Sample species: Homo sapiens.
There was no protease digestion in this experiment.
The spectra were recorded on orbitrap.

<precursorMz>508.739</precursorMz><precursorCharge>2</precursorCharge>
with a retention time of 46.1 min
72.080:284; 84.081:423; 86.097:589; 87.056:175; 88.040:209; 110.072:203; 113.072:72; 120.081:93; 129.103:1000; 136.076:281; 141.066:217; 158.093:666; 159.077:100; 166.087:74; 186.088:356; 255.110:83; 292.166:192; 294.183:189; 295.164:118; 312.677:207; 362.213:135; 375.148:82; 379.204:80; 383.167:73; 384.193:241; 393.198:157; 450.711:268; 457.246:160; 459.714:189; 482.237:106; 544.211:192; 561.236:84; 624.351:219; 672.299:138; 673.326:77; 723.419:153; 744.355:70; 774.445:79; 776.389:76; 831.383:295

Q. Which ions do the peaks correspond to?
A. 166.09 y1 +F; 294.18 y2 +K; 457.25 y3 +Y; 673.33 y5 +TD; 744.36 y6 +A; 186.09 b2 +NA; 255.11 b3-H2O; 87.06 a1; 158.09 a2; 84.08 immonium K-NH3; 88.04 immonium D; 120.08 immonium F; 136.08 immonium Y

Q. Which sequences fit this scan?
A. NASATDYKF (confident)

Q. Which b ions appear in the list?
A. b2.

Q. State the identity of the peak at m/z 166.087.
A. What appears at m/z 166.087 is y1, namely the last residue (F), charge 1+.

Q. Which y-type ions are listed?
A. y1, y2, y3, y5 and y6.